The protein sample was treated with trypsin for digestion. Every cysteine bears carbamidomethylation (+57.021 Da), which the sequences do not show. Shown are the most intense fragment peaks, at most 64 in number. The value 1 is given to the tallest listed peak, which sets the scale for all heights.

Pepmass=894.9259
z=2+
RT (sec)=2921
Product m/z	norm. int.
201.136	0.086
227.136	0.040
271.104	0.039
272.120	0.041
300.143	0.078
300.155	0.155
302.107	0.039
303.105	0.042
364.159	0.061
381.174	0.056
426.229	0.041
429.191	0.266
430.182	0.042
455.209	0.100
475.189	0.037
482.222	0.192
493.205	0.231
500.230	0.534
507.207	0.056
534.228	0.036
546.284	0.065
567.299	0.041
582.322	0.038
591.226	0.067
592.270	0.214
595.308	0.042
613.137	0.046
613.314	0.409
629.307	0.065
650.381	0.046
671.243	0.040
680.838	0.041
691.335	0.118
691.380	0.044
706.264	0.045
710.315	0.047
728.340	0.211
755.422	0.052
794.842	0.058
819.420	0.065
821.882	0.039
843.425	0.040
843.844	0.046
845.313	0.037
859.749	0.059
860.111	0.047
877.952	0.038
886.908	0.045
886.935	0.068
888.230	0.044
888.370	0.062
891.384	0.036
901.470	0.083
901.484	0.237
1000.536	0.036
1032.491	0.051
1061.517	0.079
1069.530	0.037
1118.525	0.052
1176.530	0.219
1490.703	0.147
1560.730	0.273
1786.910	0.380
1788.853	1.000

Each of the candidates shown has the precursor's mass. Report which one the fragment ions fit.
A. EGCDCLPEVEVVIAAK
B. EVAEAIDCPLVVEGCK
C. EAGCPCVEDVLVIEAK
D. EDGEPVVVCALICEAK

B. The matched b and y ions number 0 for A, 15 for B, 0 for C and 0 for D.

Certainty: confident, 99%
Marked peaks:
272.12	internal AEA
300.16	b3
364.16	y3
429.19	b4
475.19	y4-H2O
482.22	b5-H2O
493.21	y4
500.23	b5
592.27	y5
595.31	b6-H2O
613.31	b6
680.84	y12^2+
691.34	y6
728.34	b7
821.88	y15-NH3^2+
888.37	b8
901.48	y8
1061.52	y9
1176.53	y10
1560.73	y14